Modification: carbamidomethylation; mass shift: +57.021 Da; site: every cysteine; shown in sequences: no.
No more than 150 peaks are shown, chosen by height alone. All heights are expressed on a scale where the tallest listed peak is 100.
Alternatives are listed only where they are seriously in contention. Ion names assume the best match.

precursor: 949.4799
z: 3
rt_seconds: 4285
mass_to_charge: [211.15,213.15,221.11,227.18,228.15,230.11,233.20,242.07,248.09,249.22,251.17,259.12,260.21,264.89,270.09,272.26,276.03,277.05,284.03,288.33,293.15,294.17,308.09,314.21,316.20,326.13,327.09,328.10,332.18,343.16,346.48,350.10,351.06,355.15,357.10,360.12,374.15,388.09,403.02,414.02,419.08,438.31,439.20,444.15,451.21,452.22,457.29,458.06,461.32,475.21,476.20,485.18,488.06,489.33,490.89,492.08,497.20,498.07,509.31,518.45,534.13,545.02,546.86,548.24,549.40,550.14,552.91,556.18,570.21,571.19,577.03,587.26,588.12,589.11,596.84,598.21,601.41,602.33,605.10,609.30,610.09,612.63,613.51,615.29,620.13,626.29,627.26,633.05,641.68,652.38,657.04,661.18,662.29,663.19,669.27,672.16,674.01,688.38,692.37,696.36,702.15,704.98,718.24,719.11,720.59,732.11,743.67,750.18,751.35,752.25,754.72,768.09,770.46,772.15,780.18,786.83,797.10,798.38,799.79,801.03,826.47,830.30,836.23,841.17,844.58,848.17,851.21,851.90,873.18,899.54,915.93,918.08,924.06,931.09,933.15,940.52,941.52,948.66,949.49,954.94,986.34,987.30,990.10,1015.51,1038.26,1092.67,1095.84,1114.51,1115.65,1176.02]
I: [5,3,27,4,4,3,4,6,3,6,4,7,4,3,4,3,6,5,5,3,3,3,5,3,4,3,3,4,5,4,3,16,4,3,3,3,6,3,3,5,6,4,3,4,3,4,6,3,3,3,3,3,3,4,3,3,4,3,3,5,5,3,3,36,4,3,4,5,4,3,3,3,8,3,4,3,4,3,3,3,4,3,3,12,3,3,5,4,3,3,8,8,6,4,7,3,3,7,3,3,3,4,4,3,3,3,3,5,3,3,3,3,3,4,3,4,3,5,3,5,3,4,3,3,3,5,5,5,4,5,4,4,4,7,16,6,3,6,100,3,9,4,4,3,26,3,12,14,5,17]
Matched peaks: 451.21 -> y3 | 548.24 -> y4 | 661.18 -> y5 | 798.38 -> y6 | 899.54 -> y7 | 986.34 -> y8 | 1114.51 -> y9 | 801.03 -> y13^2 | 933.15 -> y15^2 | 1038.26 -> y17^2 | 1095.84 -> y18^2 | 1176.02 -> y19^2 | 221.11 -> b2 | 350.10 -> b3 | 497.20 -> b4 | 657.04 -> b5 | 772.15 -> b6 | 931.09 -> b15^2 | 351.06 -> b3 13C | 549.40 -> y4 13C | 987.30 -> y8 13C | 1115.65 -> y9 13C
Likeliest peptide: GYEFCDPIYTLLFLQSTHLPYIR
Estimated probability: 0.99
Could also be: nothing close
Precursor mass error: +1.0 ppm | Matched intensity: 29% | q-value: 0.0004 | Protein: Putative adenine deaminase YerA (yerA, O34909) | Residues: 537-559 | Taxon: Bacillus subtilis | Precursor neutral mass: 2845.418 Da | Order not shown by the fragments: G1-Y2, P7-I8, Y9-T10, L11-L14, Y21-R23

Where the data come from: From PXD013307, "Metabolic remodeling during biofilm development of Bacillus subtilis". The analysed material came from Bacillus subtilis subsp. subtilis NCIB 3610 = ATCC 6051 = DSM 10. Conditions of this sample: strain: NCIB 3610; material: pellicle biofilm cells; time: 32 h. Protease used: trypsin. Method used for fragmentation: HCD. MS2 resolution: low (0.5 m/z tolerance).